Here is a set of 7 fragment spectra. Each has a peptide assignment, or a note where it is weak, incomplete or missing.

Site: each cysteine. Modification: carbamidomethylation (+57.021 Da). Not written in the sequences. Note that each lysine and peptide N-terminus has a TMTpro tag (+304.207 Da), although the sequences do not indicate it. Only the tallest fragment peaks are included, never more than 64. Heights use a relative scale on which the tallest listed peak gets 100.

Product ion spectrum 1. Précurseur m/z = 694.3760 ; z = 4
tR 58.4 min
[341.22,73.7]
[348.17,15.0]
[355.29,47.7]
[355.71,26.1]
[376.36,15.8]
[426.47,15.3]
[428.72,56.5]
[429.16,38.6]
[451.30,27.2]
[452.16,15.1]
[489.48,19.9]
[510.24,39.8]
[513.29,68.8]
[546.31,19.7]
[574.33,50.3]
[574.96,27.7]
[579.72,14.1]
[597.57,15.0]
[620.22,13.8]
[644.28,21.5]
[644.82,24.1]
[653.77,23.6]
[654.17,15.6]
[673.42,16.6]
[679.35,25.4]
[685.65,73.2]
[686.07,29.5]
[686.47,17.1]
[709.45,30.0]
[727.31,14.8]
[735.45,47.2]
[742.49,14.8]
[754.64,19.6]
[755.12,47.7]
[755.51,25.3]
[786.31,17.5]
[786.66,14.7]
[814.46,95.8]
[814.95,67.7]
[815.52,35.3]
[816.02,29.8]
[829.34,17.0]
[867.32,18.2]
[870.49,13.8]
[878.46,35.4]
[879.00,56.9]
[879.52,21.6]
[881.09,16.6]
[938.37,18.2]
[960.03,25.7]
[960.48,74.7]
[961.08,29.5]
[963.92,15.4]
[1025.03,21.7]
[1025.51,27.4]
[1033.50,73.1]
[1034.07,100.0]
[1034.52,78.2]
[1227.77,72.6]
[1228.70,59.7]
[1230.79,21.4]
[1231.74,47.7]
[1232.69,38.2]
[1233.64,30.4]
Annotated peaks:
- 814.46: y12²⁺
- 960.48: y14²⁺
- 1033.50: y15²⁺
- 513.29: b2
- 428.72: b5²⁺
- 574.33: b7²⁺
- 755.12: y17³⁺
- 355.29: b4²⁺
- 510.24: b6²⁺
- 709.45: b4
- 546.31: y7²⁺
- 786.31: y11²⁺
- 376.36: b1
- 654.17: y9²⁺
- 348.17: a1
Candidate sequences: {"AHPVFYQGTYSQALNDAKR": "almost certain"}
PTMs: only the fixed ones

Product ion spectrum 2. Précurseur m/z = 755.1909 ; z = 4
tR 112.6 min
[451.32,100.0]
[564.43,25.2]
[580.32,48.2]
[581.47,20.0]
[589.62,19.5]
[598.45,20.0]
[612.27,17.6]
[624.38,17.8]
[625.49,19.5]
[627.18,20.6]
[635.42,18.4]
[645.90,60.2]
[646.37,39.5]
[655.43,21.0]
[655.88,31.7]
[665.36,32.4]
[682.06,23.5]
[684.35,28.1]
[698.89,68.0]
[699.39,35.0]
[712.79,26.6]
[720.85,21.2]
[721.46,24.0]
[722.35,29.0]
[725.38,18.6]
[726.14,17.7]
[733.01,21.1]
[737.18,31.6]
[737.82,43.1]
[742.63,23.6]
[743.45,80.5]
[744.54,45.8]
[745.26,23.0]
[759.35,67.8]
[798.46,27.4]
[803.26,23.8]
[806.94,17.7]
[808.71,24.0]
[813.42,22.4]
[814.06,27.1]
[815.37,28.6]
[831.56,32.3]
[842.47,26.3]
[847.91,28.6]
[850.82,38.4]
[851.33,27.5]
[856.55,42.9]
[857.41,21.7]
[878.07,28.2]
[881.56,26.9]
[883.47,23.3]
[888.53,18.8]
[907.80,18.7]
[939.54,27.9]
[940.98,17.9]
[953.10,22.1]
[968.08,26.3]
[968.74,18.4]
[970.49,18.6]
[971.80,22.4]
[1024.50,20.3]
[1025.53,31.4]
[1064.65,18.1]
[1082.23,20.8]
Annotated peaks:
- 451.32: y1
- 743.45: y3
- 580.32: y2
- 744.54: y3 iso1
- 856.55: y4
- 655.88: b6²⁺
- 798.46: y12²⁺
- 968.08: b13²⁺
- 883.47: b11²⁺
- 857.41: y4 iso1
- 581.47: y2 iso1
- 725.38: y3-H2O
- 970.49: y5
Candidate sequences: {"KGTDLWLGVDALGLNIYEK": "almost certain"}
PTMs: only the fixed ones

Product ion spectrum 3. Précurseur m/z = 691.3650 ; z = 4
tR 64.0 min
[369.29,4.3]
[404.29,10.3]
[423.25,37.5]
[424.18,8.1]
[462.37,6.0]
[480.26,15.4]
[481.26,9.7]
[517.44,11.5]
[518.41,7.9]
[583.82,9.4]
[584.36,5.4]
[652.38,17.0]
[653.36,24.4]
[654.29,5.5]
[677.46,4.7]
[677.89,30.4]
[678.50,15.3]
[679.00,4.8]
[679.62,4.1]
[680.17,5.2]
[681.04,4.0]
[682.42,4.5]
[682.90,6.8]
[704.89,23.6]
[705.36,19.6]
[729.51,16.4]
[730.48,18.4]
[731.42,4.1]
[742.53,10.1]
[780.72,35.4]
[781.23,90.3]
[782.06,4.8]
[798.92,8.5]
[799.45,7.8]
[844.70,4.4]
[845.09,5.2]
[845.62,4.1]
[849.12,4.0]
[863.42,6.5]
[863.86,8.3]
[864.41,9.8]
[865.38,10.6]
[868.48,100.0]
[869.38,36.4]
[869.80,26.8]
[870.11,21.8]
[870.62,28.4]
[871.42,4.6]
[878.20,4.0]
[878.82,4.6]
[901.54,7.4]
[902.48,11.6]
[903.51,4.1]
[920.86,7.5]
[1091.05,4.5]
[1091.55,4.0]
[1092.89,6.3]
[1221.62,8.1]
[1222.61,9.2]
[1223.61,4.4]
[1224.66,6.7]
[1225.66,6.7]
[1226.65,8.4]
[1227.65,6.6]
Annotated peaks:
- 781.23: b15³⁺
- 423.25: y3
- 677.89: b7²⁺
- 704.89: y11²⁺
- 742.53: b14³⁺
- 583.82: y9²⁺
- 1222.61: b6-NH3
- 798.92: b9²⁺
- 424.18: y3 iso1
- 1221.62: b6-H2O
- 462.37: b3²⁺
- 1223.61: b6-NH3 iso1
- 369.29: b1²⁺
Candidate sequences: {"KGESQTDIEITREEDFTR": "about even"}

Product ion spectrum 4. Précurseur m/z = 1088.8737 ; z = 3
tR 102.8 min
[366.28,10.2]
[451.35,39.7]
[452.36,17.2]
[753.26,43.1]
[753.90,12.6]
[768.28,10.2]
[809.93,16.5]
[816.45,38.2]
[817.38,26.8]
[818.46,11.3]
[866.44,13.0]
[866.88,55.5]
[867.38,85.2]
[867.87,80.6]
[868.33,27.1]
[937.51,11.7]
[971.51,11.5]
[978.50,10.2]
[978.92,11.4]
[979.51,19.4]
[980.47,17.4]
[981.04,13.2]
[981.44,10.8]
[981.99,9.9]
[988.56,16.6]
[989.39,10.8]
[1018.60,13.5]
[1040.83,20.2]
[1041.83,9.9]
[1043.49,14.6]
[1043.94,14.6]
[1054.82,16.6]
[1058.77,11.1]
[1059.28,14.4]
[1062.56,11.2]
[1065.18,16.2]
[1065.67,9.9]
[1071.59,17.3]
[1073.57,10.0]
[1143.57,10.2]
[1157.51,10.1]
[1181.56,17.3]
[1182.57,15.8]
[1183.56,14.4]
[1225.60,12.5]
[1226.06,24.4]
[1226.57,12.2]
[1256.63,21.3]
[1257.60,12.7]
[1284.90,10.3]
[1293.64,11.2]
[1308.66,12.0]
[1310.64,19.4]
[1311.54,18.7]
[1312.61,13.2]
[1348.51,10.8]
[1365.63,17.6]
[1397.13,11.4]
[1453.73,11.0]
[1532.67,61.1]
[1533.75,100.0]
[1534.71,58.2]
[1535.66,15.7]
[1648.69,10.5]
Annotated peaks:
- 867.38: b12²⁺
- 1532.67: y15
- 753.26: b10²⁺
- 816.45: y7
- 1310.64: b8
- 979.51: b5 or b15²⁺
- 1311.54: b8 iso1
- 1181.56: b7
- 988.56: y9
- 1182.57: b7 iso1
- 866.44: b4
- 971.51: y9-NH3
- 989.39: y9 iso1
- 1143.57: y22²⁺
Candidate sequences: {"FWEVISDEHGIDPAGGYVGDSALQLER": "highly likely"}
PTMs: only the fixed ones

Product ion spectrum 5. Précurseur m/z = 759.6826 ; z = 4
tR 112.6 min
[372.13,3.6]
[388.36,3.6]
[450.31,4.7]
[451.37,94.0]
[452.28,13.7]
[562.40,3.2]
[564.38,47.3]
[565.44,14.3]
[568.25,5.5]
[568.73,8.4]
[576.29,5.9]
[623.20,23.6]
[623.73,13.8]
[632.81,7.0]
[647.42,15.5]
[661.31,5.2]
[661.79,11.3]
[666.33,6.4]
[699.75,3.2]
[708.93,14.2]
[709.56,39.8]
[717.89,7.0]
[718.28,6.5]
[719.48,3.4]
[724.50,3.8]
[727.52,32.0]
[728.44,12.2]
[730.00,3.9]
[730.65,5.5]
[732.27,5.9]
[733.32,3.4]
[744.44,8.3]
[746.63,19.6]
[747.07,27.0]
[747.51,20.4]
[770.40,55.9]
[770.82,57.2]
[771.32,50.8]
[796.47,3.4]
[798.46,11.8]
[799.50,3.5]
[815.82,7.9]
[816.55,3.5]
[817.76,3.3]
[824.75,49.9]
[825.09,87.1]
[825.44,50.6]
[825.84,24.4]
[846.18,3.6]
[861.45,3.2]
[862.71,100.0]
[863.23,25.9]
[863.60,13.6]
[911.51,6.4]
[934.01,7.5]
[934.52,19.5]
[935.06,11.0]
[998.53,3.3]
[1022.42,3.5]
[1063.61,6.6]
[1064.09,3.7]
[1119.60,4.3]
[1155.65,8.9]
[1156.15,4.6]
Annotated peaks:
- 451.37: y1
- 564.38: y2
- 727.52: y3
- 934.52: b11²⁺
- 565.44: y2 iso1
- 708.93: b10-H2O²⁺ or y13-H2O³⁺
- 452.28: y1 iso1
- 728.44: y3 iso1
- 798.46: y4
- 661.79: b9²⁺
- 717.89: b10²⁺
- 911.51: y5
- 1119.60: b14²⁺
- 1022.42: b6
- 799.50: y4 iso1
Candidate sequences: {"TDLEMQIEGLKEELAYLK": "highly likely"}
PTMs: only the fixed ones

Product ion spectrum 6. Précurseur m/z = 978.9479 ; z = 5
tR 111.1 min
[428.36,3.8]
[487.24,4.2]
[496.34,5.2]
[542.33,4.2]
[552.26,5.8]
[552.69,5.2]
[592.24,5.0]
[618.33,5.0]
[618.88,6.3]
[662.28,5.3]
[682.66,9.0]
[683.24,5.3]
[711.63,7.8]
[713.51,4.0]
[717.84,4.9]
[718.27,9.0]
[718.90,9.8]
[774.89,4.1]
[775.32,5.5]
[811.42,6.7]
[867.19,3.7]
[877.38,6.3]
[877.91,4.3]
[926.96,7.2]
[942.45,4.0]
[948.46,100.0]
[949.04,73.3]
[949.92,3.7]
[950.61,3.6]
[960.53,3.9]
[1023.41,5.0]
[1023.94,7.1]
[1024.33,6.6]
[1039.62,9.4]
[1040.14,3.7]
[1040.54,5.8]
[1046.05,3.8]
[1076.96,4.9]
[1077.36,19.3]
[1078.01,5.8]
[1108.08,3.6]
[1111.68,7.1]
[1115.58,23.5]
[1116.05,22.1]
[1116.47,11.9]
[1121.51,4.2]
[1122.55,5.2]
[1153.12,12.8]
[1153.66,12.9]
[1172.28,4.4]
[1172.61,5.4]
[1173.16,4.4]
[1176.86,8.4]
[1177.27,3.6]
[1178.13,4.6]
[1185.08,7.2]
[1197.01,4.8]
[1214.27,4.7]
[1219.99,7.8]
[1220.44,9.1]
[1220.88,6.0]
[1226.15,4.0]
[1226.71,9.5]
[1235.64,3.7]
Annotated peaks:
- 948.46: y19³⁺
- 1115.58: y23³⁺
- 1077.36: y22³⁺
- 1153.12: y24³⁺ or b27³⁺
- 718.90: y9²⁺
- 1039.62: y12²⁺
- 682.66: b11²⁺
- 1176.86: y25³⁺
- 662.28: b4
- 1121.51: b9
- 713.51: y3
Candidate sequences: {"DGNASGTTLLEALDCILPPTRPTDKPLRLPLQDVYK": "highly likely"}
PTMs: only the fixed ones

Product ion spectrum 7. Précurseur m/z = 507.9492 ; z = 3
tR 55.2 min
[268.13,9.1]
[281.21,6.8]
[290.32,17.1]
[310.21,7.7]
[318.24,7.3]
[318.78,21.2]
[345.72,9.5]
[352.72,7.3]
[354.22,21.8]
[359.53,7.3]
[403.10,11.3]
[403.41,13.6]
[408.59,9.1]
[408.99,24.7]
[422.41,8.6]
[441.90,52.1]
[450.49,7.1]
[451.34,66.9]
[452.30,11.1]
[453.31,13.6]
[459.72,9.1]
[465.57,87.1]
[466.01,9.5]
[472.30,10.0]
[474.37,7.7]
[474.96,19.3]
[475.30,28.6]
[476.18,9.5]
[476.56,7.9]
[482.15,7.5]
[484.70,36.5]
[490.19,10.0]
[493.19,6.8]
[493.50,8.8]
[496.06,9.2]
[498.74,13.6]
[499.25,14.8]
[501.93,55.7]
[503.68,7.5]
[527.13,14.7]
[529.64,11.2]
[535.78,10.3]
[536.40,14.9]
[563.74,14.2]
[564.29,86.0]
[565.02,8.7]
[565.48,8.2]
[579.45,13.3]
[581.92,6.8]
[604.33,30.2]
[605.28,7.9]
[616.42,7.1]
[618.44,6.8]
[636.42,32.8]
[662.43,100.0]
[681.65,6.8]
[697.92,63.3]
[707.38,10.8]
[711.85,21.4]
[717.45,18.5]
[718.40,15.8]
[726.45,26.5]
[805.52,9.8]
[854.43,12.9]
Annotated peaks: none
Candidate sequences: not identified

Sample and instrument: The sample comes from Homo sapiens. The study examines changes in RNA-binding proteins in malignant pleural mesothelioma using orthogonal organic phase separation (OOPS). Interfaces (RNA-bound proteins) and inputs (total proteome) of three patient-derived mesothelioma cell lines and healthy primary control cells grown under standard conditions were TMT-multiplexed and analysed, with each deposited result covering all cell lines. Recorded for this sample: material: cultured cells; mixed conditions: mesothelioma patient-derived cell lines 7T, 8T, 13T and healthy primary control cells. Peptides were produced with trypsin as the protease. Spectra were acquired by CID fragmentation; the instrument was Orbitrap Fusion Lumos. The fragment scans are low resolution (about ±0.5 m/z).